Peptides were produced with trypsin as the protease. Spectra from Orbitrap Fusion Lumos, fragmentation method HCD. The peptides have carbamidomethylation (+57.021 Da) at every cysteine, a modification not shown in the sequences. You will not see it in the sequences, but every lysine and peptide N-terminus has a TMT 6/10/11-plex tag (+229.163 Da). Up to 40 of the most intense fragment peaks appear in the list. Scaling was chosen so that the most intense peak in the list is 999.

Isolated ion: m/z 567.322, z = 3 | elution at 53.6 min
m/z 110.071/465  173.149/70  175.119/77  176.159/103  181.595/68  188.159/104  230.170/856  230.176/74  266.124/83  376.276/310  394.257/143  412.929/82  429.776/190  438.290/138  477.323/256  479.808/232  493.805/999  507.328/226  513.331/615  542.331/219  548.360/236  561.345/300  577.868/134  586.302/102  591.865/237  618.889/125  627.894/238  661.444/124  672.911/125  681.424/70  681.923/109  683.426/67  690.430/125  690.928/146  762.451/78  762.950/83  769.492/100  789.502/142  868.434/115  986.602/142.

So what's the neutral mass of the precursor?
Subtract 1.00728 from the m/z and multiply the result by 3: 1698.944 Da.

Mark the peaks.
- 394.257: b3++
- 429.776: b4++
- 986.602: b5+
- 493.805: b5++
- 542.331: b6++
- 591.865: b7++
- 769.492: b3-H2O+
- 110.071: imm H
- 230.170: tag ion

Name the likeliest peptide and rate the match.
KAEAQPVHQAY, probability 90%

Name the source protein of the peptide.
Zinc finger protein 148 (ZNF148, A0A0B8RZY1), residues 714 to 724.